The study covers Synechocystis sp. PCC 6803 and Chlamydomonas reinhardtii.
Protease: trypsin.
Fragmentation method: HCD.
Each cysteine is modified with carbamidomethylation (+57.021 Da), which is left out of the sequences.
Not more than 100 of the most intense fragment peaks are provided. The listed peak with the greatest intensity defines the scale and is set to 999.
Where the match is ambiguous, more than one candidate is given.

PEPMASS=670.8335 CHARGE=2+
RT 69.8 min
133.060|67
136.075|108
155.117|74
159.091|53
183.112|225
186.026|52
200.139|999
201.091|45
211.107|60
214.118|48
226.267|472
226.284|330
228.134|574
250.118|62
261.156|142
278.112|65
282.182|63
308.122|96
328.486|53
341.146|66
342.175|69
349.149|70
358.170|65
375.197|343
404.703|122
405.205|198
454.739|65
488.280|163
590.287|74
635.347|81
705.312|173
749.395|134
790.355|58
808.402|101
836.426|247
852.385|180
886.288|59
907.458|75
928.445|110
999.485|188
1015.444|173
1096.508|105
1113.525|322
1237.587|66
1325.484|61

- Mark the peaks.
  y2 +NK = 261.156; y3 +N = 375.197; y4 +I = 488.280; y5 +F = 635.347; y6 +N = 749.395; y7 +S = 836.426; y8 +Y = 999.485; y9 +N = 1113.525; b2 +NL = 228.134; b3 +N = 342.175; y3-NH3 = 358.170; y9-NH3 = 1096.508; b2-NH3 = 211.107; a2 = 200.139; internal NY-CO = 250.118; internal NY = 278.112; internal SNF = 349.149; imm. Y = 136.075

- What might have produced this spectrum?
  1) NLNYSNFINNK (prob. 99%)

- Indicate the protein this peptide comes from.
  DNA-directed RNA polymerase subunit beta'' (rpoC2, Q7PCJ6, Chlamydomonas reinhardtii), residues 2782 to 2792.

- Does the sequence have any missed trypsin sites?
  No missed sites.